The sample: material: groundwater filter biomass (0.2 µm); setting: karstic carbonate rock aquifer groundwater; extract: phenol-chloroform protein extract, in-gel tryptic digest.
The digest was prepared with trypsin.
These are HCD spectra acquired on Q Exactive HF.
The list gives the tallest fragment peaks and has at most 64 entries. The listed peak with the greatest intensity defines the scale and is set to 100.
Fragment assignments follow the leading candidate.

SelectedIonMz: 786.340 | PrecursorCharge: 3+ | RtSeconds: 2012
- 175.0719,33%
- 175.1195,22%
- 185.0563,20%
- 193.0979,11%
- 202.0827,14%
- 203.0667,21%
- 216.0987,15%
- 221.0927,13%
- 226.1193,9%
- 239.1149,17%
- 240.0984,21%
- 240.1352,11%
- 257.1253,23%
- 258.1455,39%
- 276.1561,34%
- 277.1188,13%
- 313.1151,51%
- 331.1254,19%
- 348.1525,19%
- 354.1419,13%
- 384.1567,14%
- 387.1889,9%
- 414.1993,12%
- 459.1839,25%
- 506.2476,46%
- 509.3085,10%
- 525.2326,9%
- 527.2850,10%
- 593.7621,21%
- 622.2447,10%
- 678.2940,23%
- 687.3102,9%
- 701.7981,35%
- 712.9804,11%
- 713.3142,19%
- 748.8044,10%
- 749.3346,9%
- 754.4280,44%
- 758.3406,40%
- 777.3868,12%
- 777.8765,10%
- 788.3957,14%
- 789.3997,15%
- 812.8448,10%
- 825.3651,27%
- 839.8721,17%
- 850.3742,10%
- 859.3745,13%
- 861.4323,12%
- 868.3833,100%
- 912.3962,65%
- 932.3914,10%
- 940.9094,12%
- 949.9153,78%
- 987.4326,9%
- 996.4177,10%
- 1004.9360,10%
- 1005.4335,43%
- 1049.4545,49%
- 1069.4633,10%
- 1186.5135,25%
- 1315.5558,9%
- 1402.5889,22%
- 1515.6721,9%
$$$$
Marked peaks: a2 (175.0719), b2-H2O (185.0563), internal YG-CO (193.0979), b2 (203.0667), internal SQ (216.0987), internal YG (221.0927), internal QQ (257.1253), y2-H2O (258.1455), y2 (276.1561), b3-H2O (313.1151), b3 (331.1254), internal SEH (354.1419), internal YGY (384.1567), y3-H2O (387.1889), b4 (459.1839), y4 (506.2476), y9++ (525.2326), y10++ (593.7621), b5 (622.2447), y6 (678.2940), y12++ (701.7981), y13-H2O++ (749.3346), y13++ (758.3406), y7 (825.3651), y14++ (839.8721), y15-H2O++ (859.3745), y15++ (868.3833), y8 (912.3962), y16-H2O++ (940.9094), y16++ (949.9153), y17-H2O++ (1004.9360), y17-NH3++ (1005.4335), y9 (1049.4545), y18-NH3++ (1069.4633), y10 (1186.5135), y11 (1315.5558), y12 (1402.5889), y13 (1515.6721)
Rank 1: DSQQYGYLSEHHSFGDTEEK
Estimated probability: 99%
Modified residues: none
Theoretical neutral mass: 2355.9880 Da
Intensity explained: 74%
Cleavages seen: 15 of 19
Order not shown by the fragments: D1-S2, G15-D16, T17-E18, E19-K20